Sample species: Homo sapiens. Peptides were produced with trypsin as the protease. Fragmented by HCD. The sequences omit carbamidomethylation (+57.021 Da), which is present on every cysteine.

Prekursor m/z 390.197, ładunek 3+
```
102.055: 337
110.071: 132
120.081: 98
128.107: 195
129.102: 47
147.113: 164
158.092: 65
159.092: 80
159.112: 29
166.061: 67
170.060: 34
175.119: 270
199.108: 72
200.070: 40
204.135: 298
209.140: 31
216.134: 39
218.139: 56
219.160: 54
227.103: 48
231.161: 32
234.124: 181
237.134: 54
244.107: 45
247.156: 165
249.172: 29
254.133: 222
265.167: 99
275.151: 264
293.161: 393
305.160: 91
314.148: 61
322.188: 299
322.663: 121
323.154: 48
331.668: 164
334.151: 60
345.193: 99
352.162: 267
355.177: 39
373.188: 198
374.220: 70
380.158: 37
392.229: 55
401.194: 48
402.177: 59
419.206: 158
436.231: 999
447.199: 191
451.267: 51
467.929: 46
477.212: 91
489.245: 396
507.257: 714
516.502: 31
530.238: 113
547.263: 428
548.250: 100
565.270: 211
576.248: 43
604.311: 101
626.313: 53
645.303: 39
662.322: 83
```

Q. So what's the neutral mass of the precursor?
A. That works out to 1167.569 Da: (m/z − 1.00728) × 3.

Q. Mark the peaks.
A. {"175.119": "y1", "322.188": "y2", "436.231": "y3", "565.270": "y4", "662.322": "y5", "331.668": "y5++", "293.161": "b2", "392.229": "b3", "507.257": "b4", "254.133": "b4++", "604.311": "b5", "158.092": "y1-NH3", "305.160": "y2-NH3", "419.206": "y3-NH3", "547.263": "y4-H2O", "548.250": "y4-NH3", "645.303": "y5-NH3", "322.663": "y5-H2O++", "323.154": "y5-NH3++", "275.151": "b2-H2O", "374.220": "b3-H2O", "489.245": "b4-H2O", "128.107": "a1", "265.167": "a2", "199.108": "internal-PE-CO", "209.140": "internal-HV-CO", "227.103": "internal-PE", "237.134": "internal-HV", "352.162": "internal-HVD", "102.055": "immonium E", "110.071": "immonium H", "120.081": "immonium F"}

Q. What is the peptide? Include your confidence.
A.
* [Acetyl]-LHVDPENFR (near certain, 99%)

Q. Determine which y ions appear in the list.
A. y1, y2, y3, y4 and y5.

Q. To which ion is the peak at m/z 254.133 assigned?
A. The peak at m/z 254.133 comes from b4++, that is, the first 4 residues (LHVD), charge 2+.